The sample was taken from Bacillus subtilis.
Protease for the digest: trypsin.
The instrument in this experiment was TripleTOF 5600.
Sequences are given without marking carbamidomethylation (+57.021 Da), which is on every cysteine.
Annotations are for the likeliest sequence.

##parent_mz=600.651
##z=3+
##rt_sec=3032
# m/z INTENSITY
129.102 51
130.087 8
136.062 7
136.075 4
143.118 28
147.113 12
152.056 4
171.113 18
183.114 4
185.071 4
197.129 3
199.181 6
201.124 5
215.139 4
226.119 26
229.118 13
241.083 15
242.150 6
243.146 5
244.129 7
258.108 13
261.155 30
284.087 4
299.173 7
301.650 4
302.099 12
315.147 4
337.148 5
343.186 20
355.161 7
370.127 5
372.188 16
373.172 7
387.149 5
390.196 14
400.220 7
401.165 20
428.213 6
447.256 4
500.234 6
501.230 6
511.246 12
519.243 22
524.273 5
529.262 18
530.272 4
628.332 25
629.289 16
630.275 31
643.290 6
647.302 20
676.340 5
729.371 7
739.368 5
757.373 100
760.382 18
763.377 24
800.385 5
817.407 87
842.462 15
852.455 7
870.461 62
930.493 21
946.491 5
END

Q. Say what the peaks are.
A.
- 147.113: y1 +K
- 261.155: y2 +N
- 390.196: y3 +E
- 519.243: y4 +E
- 647.302: y5 +Q
- 760.382: y6 +L
- 817.407: y7 +G
- 930.493: y8 +I
- 400.220: b4
- 529.262: b5 +E
- 628.332: b6 +V
- 757.373: b7 +E
- 870.461: b8 +I
- 129.102: y1-H2O
- 130.087: y1-NH3
- 243.146: y2-H2O
- 244.129: y2-NH3
- 372.188: y3-H2O
- 373.172: y3-NH3
- 501.230: y4-H2O
- 629.289: y5-H2O
- 630.275: y5-NH3
- 315.147: y5-H2O^2+
- 800.385: y7-NH3
- 739.368: b7-H2O
- 852.455: b8-H2O
- 842.462: a8
- 143.118: internal-IG-CO
- 171.113: internal-IG
- 201.124: internal-EV-CO
- 229.118: internal-EV
- 242.150: internal-LQ
- 258.108: internal-QE
- 284.087: internal-GDE-H2O
- 299.173: internal-GLQ
- 302.099: internal-GDE
- 387.149: internal-QEE
- 401.165: internal-VGDE
- 428.213: internal-GLQE
- 500.234: internal-LQEE

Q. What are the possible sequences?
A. KVGDEVEIIGLQEENK
Probability: 0.99